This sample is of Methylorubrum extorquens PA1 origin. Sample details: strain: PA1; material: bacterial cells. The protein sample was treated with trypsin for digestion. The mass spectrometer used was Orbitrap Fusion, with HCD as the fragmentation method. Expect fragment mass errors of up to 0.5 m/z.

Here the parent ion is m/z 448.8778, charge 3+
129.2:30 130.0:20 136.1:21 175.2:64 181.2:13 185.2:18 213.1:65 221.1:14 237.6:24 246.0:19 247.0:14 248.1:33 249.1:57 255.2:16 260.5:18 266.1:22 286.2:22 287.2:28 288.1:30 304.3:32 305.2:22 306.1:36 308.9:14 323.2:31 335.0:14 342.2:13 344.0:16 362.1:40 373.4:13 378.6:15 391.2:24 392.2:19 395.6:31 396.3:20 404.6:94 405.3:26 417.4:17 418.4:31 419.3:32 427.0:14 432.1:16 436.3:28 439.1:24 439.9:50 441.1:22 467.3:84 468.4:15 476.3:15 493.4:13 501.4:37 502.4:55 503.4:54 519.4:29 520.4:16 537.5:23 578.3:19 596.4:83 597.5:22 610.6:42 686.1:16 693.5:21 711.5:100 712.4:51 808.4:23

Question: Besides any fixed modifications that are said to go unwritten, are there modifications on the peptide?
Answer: No reportable modification.

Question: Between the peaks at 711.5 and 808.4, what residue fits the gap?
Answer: gap=96.9; residue=proline (P); residue mass=97.1

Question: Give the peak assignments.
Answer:
175.2	y1 +R
304.3	y2 +E
467.3	y3 +Y
596.4	y4 +E
711.5	y5 +D
808.4	y6 +P
404.6	y6²⁺
266.1	b2 +QH
323.2	b3 +G
436.3	b4 +L
439.9	b8²⁺
286.2	y2-H2O
287.2	y2-NH3
578.3	y4-H2O
249.1	b2-NH3
419.3	b4-NH3
136.1	imm Y
468.4	y3+i
597.5	y4+i
712.4	y5+i

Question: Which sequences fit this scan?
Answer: QHGLTPDEYER, 99%

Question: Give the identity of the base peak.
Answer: The peak at m/z 711.5 is assigned to y5, which represents the last 5 residues (DEYER), charge 1+.

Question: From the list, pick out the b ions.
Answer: b2, b3, b4 and b8.

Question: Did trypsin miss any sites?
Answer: None were missed.

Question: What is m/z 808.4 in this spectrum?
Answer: That peak, m/z 808.4, is y6: the last 6 residues (PDEYER), charge 1+.